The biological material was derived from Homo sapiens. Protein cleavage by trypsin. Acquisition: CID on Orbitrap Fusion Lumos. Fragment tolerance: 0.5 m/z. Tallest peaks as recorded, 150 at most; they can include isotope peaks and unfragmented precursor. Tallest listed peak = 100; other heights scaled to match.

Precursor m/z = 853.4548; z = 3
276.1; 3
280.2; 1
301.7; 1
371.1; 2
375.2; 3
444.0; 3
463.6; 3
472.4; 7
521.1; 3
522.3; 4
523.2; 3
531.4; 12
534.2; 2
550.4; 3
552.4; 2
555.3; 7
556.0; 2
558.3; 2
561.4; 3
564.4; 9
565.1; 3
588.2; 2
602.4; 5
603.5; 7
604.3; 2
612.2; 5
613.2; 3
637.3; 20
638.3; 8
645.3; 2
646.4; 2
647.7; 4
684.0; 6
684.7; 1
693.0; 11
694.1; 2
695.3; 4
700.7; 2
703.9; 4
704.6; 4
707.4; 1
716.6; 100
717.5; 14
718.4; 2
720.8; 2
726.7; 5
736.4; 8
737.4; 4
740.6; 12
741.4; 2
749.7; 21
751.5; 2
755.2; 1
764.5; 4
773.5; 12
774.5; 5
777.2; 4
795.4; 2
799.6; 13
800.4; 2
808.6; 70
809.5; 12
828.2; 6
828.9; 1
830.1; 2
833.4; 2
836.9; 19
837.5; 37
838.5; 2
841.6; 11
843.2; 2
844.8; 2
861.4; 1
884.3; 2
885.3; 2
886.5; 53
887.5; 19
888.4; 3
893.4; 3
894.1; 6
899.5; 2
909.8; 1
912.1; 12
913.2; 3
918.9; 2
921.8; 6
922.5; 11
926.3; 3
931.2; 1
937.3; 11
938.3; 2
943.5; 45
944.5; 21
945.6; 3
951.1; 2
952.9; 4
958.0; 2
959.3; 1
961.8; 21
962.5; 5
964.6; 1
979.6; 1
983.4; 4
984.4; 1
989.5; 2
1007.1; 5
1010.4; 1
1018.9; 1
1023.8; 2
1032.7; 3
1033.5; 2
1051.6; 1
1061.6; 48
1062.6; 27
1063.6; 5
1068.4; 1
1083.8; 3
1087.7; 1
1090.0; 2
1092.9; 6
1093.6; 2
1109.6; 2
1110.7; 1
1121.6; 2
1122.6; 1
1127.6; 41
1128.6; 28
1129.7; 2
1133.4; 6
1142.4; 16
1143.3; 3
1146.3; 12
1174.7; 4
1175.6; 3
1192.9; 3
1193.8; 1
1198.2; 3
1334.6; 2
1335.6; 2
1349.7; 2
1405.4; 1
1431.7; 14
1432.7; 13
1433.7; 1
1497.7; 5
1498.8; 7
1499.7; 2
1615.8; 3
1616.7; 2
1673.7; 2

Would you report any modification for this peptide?
Yes, the peptide carries a TMT 6/10/11-plex tag on the N-terminus and carbamidomethylation on C12.

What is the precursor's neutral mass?
Evaluating 3 × (m/z − 1.00728) gives 2557.343 Da.

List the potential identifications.
(+229.16)-TINSAGLGPSPC(+57.02)LPDLVDFVTR
Estimated probability: 0.99

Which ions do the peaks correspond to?
y(2)	276.1
y(3)	375.2
y(4)	522.3
y(5)	637.3
y(6)	736.4
y(9)	1061.6
y(9)^2	531.4
y(10)	1174.7
y(11)	1334.6
y(12)	1431.7
y(12)^2	716.6
y(14)	1615.8
y(14)^2	808.6
y(15)^2	836.9
y(16)^2	893.4
b(6)	773.5
b(7)	886.5
b(8)	943.5
b(10)	1127.6
b(10)^2	564.4
b(12)^2	693.0
b(13)	1497.7
b(13)^2	749.7
b(16)^2	912.1
b(17)^2	961.8
b(20)^2	1142.4
y(14)-H2O^2	799.6
b(10)-H2O	1109.6
b(13)-H2O^2	740.6
y(5) isotope	638.3
y(6) isotope	737.4
b(6) isotope	774.5
b(7) isotope	887.5
b(8) isotope	944.5
y(9) isotope	1062.6
b(10)-H2O isotope	1110.7
b(10) isotope	1128.6
y(10) isotope	1175.6
y(11) isotope	1335.6
y(12) isotope	1432.7
y(14) isotope	1616.7

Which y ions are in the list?
y2, y3, y4, y5, y6, y9, y10, y11, y12, y14, y15 and y16.

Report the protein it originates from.
Zinc finger protein 318 (ZNF318, Q5VUA4), residues 2157 to 2178.

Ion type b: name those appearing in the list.
b6, b7, b8, b10, b12, b13, b16, b17 and b20.